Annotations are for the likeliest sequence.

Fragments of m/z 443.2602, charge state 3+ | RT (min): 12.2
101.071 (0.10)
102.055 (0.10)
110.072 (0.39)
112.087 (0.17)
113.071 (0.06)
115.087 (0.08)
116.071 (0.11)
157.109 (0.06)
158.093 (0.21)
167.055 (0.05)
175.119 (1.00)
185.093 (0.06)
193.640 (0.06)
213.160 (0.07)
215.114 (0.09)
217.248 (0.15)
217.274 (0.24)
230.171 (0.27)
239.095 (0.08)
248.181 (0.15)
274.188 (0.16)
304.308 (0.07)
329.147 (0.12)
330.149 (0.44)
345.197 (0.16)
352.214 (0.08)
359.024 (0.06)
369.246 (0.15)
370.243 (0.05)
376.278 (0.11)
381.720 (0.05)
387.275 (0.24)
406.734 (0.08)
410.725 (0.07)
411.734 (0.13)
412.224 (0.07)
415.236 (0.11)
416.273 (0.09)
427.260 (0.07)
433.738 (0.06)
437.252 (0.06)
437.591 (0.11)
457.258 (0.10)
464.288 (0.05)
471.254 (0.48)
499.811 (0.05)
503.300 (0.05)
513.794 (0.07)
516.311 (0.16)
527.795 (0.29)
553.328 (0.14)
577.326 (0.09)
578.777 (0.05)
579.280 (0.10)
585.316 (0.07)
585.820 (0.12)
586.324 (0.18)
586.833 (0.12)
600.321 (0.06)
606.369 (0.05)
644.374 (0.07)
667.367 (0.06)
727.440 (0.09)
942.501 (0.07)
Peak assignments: 175.12 (y1), 274.19 (y2), 387.28 (y3), 516.31 (y4), 644.37 (y5), 942.50 (y8), 193.64 (b1^2), 406.73 (b5^2), 471.25 (b6^2), 527.80 (b7^2), 577.33 (b8^2), 157.11 (y1-H2O), 158.09 (y1-NH3), 370.24 (y3-NH3), 553.33 (b3-NH3), 667.37 (b4-NH3), 437.25 (precursor-H2O^3), 101.07 (Q immonium), 102.06 (E immonium), 112.09 (R-NH3 immonium), 230.17 (tag ion)
Sequence: [TMT6plex]-RPSNQELVR [99%]
Chemical formula: C53[13C]4H99N18[15N]O17
Share of listed intensity explained: 46%
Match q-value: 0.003
Cleavage: one end was not made by the enzyme

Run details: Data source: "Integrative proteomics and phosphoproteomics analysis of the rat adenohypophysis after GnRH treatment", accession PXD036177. The specimen is from Rattus norvegicus. Digestion of the proteins employed trypsin. Instrument: Q Exactive HF, HCD.